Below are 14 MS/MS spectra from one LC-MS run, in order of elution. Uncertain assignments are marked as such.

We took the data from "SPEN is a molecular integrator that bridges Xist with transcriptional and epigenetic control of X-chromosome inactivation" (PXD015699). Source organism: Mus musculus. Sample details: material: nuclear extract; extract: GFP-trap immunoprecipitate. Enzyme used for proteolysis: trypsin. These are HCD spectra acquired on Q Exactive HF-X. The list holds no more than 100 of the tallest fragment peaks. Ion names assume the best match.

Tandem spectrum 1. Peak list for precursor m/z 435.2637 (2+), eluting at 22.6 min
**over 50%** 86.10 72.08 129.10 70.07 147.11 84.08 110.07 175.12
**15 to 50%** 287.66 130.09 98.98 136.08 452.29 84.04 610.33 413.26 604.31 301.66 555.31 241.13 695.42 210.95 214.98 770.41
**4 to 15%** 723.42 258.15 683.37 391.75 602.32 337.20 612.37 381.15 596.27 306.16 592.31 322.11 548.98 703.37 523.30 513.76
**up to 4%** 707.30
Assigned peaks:
y1 +K	147.11
y6	612.37
b2 +TR	258.15
b5 +PPA	523.30
b6 +S	610.33
b7 +L	723.42
y1-H2O	129.10
y1-NH3	130.09
b2-NH3	241.13
b3-H2O	337.20
b6-H2O	592.31
a7	695.42
P immonium	70.07
K-NH3 immonium	84.08
L/I immonium	86.10
Best match: TRPPASLK [95%]
Protein's organism: Mus musculus

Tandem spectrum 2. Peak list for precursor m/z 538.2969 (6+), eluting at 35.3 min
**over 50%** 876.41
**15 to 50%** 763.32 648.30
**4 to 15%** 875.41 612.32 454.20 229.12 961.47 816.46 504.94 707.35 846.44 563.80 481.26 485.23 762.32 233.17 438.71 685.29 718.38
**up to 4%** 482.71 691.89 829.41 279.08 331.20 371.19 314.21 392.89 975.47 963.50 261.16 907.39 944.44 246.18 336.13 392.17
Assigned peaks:
y3 +PSK	331.20
y11^2	563.80
y12^2 +P	612.32
b10^3	392.89
b13^3 +AGH	481.26
b14^3 +A	504.94
y14-NH3^2	718.38
Best match: VARPERPRVDAGHAFLTKPPAREPASSPSK [60%]

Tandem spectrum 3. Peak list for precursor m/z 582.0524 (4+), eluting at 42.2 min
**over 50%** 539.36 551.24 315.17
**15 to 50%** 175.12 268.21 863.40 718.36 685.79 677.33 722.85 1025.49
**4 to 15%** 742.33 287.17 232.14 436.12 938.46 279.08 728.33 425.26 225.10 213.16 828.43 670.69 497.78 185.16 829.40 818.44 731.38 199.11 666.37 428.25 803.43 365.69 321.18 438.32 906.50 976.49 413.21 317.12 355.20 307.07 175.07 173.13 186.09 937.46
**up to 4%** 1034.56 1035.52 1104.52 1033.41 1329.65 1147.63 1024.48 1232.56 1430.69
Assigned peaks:
y3 +HEK	413.21
y5 +YT	677.33
y6 +W	863.40
y7 +L	976.49
y10 +PQQ	1329.65
y13^2 +PKT	828.43
y16^3 +PEK	670.69
a2	175.07
Best match: SDIPEKPKTPQQLWYTHEK [90%]
Protein's organism: Mus musculus

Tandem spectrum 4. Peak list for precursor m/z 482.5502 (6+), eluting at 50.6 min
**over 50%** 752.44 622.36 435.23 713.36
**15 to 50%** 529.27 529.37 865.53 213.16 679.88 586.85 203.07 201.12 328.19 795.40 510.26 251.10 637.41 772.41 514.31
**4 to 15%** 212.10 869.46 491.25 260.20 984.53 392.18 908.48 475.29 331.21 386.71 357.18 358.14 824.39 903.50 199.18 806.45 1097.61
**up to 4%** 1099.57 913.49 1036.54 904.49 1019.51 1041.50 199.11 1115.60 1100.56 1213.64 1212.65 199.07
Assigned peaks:
y4	514.31
y7 +GSN	772.41
y7^2	386.71
y8 +P	869.46
y8^2	435.23
y10 +GD	1041.50
b3 +NDQ	358.14
Best match: NDQDTWDYTNPNLSGQGDPGSNPNKR [60%]

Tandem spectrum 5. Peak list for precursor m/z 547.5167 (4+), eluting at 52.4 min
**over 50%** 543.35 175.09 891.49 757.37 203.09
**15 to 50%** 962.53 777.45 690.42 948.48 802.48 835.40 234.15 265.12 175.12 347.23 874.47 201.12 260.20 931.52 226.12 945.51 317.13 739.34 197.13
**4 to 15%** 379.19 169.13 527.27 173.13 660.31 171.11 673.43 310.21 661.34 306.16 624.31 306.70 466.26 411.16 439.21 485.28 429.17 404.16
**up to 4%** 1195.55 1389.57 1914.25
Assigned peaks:
y1 +R	175.12
y2 +M	306.16
y5 +PQE	660.31
y6 +P	757.37
y6^2	379.19
y10	1195.55
b4	429.17
b4-H2O	411.16
Best match: ENQGPAPQGLMIGHPPQEMR [90%]
Protein's organism: Mus musculus

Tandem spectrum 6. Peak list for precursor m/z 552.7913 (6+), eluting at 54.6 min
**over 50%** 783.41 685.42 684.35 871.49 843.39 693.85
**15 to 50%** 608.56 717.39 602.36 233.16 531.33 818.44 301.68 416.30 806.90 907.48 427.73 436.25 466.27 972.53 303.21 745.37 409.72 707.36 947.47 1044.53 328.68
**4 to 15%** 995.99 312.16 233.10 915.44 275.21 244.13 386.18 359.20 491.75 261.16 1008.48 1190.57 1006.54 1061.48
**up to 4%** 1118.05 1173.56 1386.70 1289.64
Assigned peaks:
y2 +KR	303.21
y3 +L	416.30
y4 +D	531.33
y5 +A	602.36
y5^2	301.68
y6 +D	717.39
y6^2	359.20
y7 +T	818.44
y7^2	409.72
y8 +E	947.47
y9 +P	1044.53
y17^2	995.99
y19^3 +DK	745.37
b3 +TFH	386.18
b7	684.35
b8 +V	783.41
int DK	244.13
int PVD	312.16
Best match: TFHGAGLVVPVDKNDVGYRELPETDADLKR [90%]
Protein's organism: Mus musculus

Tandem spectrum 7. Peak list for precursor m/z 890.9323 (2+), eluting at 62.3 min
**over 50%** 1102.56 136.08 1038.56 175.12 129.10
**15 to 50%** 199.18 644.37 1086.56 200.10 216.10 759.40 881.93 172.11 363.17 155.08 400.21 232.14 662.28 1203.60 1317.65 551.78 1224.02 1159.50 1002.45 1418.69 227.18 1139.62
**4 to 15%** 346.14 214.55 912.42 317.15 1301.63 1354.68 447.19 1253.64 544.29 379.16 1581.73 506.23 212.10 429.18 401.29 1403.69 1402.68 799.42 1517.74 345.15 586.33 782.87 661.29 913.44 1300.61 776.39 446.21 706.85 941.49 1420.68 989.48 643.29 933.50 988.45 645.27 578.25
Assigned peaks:
y1 +R	175.12
y3 +LL	401.29
y5 +NE	644.37
y6 +D	759.40
y9 +PM[+15.9949]V	1102.56
y9^2	551.78
y10 +T	1203.60
y11 +N	1317.65
y12 +T	1418.69
b2 +QA	200.10
b3 +Y	363.17
b5 +TN	578.25
y9-CH4SO	1038.56
y11-NH3	1300.61
y13-NH3^2	782.87
b3-H2O	345.15
b3-NH3	346.14
b4-H2O	446.21
b4-NH3	447.19
b6-H2O	661.29
b6-NH3	662.28
a2	172.11
precursor-H2O^2	881.93
int LL-CO	199.18
int TN	216.10
int LL	227.18
int TNT	317.15
int YTN	379.16
Y immonium	136.08
Best match: QAYTNTPM[+15.9949]VDNELLR [99%]
Protein's organism: Mus musculus

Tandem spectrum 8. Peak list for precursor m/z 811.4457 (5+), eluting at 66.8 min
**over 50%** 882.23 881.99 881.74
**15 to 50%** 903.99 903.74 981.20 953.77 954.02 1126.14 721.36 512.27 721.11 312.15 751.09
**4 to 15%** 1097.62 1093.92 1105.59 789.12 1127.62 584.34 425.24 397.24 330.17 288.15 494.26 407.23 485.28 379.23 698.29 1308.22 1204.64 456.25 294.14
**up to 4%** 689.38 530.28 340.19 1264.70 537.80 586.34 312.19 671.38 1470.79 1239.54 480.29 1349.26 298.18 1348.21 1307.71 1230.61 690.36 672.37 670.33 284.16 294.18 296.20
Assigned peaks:
y8^2	480.29
y9^2 +D	537.80
y19^2	1097.62
y20^2 +G	1126.14
y20^3	751.09
y23^2 +SYL	1307.71
y27^2	1470.79
b3 +ELS	330.17
b5 +LS	530.28
b3-H2O	312.15
b4-H2O	425.24
b5-H2O	512.27
b23-H2O^2	1105.59
y23^2 13C	1308.22
Best match: ELSLSPITGSKPSAASYLGPVATKRPLQEDRFLPAEVK [60%]

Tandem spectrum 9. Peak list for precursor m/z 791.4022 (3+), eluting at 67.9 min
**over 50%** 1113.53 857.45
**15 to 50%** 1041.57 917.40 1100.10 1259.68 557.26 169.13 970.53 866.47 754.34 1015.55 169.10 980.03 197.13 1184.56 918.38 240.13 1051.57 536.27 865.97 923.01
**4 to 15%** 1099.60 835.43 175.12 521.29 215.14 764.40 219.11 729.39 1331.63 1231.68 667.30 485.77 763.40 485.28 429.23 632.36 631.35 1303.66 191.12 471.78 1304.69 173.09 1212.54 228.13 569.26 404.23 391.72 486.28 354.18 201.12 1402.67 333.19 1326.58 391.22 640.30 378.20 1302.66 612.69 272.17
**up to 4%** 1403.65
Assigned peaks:
y4	378.20
y6 +GT	536.27
y7 +M	667.30
y8 +S	754.34
y9 +Y	917.40
y11 +PV	1113.53
y11^2	557.26
y12 +A	1184.56
y13 +F	1331.63
y14 +A	1402.67
b7	729.39
b9 +AG	857.45
b9^2	429.23
b10 +I	970.53
b10^2	485.77
b11 +A	1041.57
b11^2	521.29
b13 +FA	1259.68
a13	1231.68
int AP	169.10
int PV-CO	169.13
int AF-CO	191.12
int PV	197.13
int AF	219.11
Best match: LRVGSTDAGIAFAPVYSMGTSSGK [90%]
Protein's organism: Mus musculus

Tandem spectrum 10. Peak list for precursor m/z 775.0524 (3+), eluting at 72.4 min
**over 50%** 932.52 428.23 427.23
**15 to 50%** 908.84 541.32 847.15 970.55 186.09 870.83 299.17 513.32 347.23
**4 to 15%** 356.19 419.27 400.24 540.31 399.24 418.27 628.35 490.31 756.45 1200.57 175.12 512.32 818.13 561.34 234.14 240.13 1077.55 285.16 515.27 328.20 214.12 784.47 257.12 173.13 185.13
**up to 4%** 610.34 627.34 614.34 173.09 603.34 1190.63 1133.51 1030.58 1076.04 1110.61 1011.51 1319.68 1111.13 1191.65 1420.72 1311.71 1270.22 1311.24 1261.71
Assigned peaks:
y1 +R	175.12
y4 +NKW	603.34
y8	1077.55
y9 +L	1190.63
y10 +E	1319.68
y11 +T	1420.72
y16^2	1011.51
y17^2 +E	1076.04
b2 +TA	173.09
b10	1133.51
Best match: TAEKENVMTELTMEINKWR [90%]
Protein's organism: Mus musculus

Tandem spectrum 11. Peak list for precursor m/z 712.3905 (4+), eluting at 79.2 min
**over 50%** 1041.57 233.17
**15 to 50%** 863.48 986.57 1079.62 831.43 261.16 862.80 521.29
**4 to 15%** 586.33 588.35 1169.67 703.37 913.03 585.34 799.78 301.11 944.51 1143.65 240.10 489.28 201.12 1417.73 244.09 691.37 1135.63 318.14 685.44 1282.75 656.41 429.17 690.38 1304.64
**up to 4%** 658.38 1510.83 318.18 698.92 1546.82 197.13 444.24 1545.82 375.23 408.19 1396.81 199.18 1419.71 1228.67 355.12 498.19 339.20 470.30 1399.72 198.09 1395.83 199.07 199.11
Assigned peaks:
y3 +SLR	375.23
y4 +N	489.28
y5 +V	588.35
y6 +D	703.37
y7 +Q	831.43
y8 +I	944.51
y9 +P	1041.57
y9^2	521.29
y10 +K	1169.67
y10^2	585.34
y11 +L	1282.75
y12 +L	1395.83
y16^2	913.03
y17^2 +F	986.57
y19^2 +SV	1079.62
y20^2 +Q	1143.65
y23^3 +GDQ	862.80
b2 +FL	261.16
b3 +G	318.18
a2	233.17
int SL	201.12
int DQ	244.09
int GDQ	301.11
int PIQ	339.20
int SKDL	444.24
int KDLL	470.30
Best match: FLGDQQSVFVSKDLLKPIQDVNSLR [99%]
Protein's organism: Mus musculus

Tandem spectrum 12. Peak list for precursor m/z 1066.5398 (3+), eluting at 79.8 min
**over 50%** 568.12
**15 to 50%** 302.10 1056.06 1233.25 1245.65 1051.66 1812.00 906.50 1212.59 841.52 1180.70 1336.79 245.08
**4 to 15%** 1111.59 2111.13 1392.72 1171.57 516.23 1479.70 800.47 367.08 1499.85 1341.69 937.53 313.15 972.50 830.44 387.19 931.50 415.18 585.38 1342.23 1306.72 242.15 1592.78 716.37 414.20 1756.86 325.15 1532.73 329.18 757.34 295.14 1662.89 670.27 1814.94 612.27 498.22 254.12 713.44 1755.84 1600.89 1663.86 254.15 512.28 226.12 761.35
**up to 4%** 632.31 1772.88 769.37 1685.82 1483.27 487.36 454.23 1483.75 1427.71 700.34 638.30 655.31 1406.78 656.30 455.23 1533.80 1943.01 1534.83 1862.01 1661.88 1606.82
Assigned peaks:
y4	487.36
y7 +PQE	841.52
y9 +PL	1051.66
y10 +E	1180.70
y12 +GV	1336.79
y13 +Y	1499.85
y14 +T	1600.89
y16 +PN	1812.00
y16^2	906.50
y17 +M	1943.01
y19 +PA	2111.13
y19^2	1056.06
y25^2	1341.69
b2 +DE	245.08
b3 +G	302.10
b4 +L	415.18
b5 +T	516.23
y20-H2O^2	1111.59
b5-H2O	498.22
b6-H2O	612.27
b7-NH3	670.27
a4	387.19
int PQ	226.12
int PNT-H2O	295.14
int PNT	313.15
int LTN	329.18
int PQEV	454.23
int PNTYGV	632.31
Best match: DEGLTNGGTLEPAMPNTYGVEPLPQEVLKK [90%]
Protein's organism: Mus musculus

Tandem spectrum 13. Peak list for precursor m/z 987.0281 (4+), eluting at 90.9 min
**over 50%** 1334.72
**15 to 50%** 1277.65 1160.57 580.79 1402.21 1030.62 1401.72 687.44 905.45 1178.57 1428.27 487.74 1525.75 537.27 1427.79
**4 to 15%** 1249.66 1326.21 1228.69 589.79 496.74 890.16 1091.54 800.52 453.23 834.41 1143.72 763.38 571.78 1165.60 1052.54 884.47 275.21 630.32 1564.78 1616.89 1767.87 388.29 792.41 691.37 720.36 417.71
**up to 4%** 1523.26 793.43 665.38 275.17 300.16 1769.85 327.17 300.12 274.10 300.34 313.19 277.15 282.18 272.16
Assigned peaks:
y2 +KK	275.21
y3 +L	388.29
y6 +GEI	687.44
y7 +I	800.52
y9 +ET	1030.62
y12^2 +ADI	665.38
y15 +SIS	1616.89
y23^2	1228.69
y25^2 +PD	1334.72
y25^3	890.16
y27^2 +SV	1427.79
b6	720.36
b7 +N	834.41
b7^2	417.71
b8 +A	905.45
b8^2	453.23
b9^2 +S	496.74
b10 +V	1091.54
b11 +S	1178.57
b11^2	589.79
b12 +V	1277.65
b27^2	1401.72
y25-NH3^2	1326.21
b9-H2O^2	487.74
b10-H2O^2	537.27
b11-H2O	1160.57
b11-H2O^2	580.79
b12-H2O^2	630.32
b30-NH3^2	1564.78
a12	1249.66
int SAD	274.10
int PDS	300.12
int ADI	300.16
Best match: ALRTDYNASVSVPDSSGPERILSISADIETIGEILKK [90%]
Protein's organism: Mus musculus

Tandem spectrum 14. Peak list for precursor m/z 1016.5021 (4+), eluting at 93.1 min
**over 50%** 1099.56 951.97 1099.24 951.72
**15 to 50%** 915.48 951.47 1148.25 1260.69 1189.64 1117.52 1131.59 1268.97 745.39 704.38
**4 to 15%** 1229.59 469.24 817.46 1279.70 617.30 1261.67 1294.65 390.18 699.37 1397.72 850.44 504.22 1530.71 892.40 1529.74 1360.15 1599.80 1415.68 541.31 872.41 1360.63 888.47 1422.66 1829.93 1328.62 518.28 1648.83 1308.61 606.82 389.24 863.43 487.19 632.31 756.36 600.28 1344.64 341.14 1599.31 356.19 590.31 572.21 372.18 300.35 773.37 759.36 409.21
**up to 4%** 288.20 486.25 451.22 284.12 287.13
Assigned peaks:
y3 +IEK	389.24
y4 +E	518.28
y6 +SV	704.38
y7 +L	817.46
y10 +MQL	1189.64
y11 +A	1260.69
y12 +H	1397.72
y12^2	699.37
y16	1829.93
y16^2	915.48
y23^2	1294.65
y23^3	863.43
y24^2 +M	1360.15
y27^2 +PEL	1529.74
y33^4	951.47
b4	487.19
b7 +NKY	892.40
b11	1344.64
b19^2	1117.52
int PEN	341.14
int EIE	372.18
int PENK	469.24
int PENKYL	745.39
y33^4 13C	951.72
y33^4 13C2	951.97
Best match: MEPENKYLPELMAEKDSLDPSFTHAMQLLSVEIEK [90%]
Protein's organism: Mus musculus